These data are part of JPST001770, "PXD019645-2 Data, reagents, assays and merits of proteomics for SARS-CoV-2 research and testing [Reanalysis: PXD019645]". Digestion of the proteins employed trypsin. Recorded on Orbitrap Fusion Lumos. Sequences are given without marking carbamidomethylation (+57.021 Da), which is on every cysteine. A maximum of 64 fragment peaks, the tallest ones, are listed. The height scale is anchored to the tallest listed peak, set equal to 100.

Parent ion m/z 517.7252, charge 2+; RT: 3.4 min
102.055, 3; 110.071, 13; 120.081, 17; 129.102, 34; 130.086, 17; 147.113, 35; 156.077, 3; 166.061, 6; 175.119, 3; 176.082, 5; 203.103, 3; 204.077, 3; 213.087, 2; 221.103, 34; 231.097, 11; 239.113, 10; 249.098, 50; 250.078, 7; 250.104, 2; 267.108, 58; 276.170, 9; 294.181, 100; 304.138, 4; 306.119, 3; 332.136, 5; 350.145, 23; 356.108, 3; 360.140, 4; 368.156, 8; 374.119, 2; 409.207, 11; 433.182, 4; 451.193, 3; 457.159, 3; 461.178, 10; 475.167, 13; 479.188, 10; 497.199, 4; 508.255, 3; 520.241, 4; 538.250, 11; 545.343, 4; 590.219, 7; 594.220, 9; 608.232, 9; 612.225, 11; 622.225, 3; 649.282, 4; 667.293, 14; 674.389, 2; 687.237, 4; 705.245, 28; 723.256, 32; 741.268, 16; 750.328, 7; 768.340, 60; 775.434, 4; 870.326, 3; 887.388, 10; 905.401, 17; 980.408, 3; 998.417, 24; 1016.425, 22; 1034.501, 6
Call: EHTEEDFK (prob. 99%)
Theoretical neutral mass: 1033.4353 Da
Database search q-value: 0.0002
Precursor neutral mass: 1033.436 Da
Assigned peaks:
102.055, 3 <a1>; 110.071, 13 <imm H>; 120.081, 17 <imm F>; 129.102, 34 <y1-H2O>; 130.086, 17 <y1-NH3>; 147.113, 35 <y1>; 156.077, 3 <n/a>; 166.061, 6 <n/a>; 175.119, 3 <n/a>; 176.082, 5 <n/a>; 203.103, 3 <TE-CO internal>; 204.077, 3 <n/a>; 213.087, 2 <TE-H2O internal>; 221.103, 34 <n/a>; 231.097, 11 <TE internal>; 239.113, 10 <a2>; 249.098, 50 <b2-H2O>; 250.078, 7 <n/a>; 250.104, 2 <n/a>; 267.108, 58 <b2>; 276.170, 9 <y2-H2O>; 294.181, 100 <y2>; 304.138, 4 <n/a>; 306.119, 3 <n/a>; 332.136, 5 <n/a>; 350.145, 23 <b3-H2O>; 356.108, 3 <EED-H2O internal>; 360.140, 4 <TEE internal>; 368.156, 8 <b3>; 374.119, 2 <EED internal>; 409.207, 11 <y3>; 433.182, 4 <n/a>; 451.193, 3 <n/a>; 457.159, 3 <n/a>; 461.178, 10 <n/a>; 475.167, 13 <TEED internal>; 479.188, 10 <b4-H2O>; 497.199, 4 <b4>; 508.255, 3 <n/a>; 520.241, 4 <y4-H2O>; 538.250, 11 <y4>; 545.343, 4 <n/a>; 590.219, 7 <n/a>; 594.220, 9 <n/a>; 608.232, 9 <b5-H2O>; 612.225, 11 <n/a>; 622.225, 3 <n/a>; 649.282, 4 <y5-H2O>; 667.293, 14 <y5>; 674.389, 2 <n/a>; 687.237, 4 <n/a>; 705.245, 28 <n/a>; 723.256, 32 <b6-H2O>; 741.268, 16 <b6>; 750.328, 7 <y6-H2O>; 768.340, 60 <y6>; 775.434, 4 <n/a>; 870.326, 3 <b7-H2O>; 887.388, 10 <y7-H2O>; 905.401, 17 <y7>; 980.408, 3 <n/a>; 998.417, 24 <n/a>; 1016.425, 22 <n/a>; 1034.501, 6 <n/a>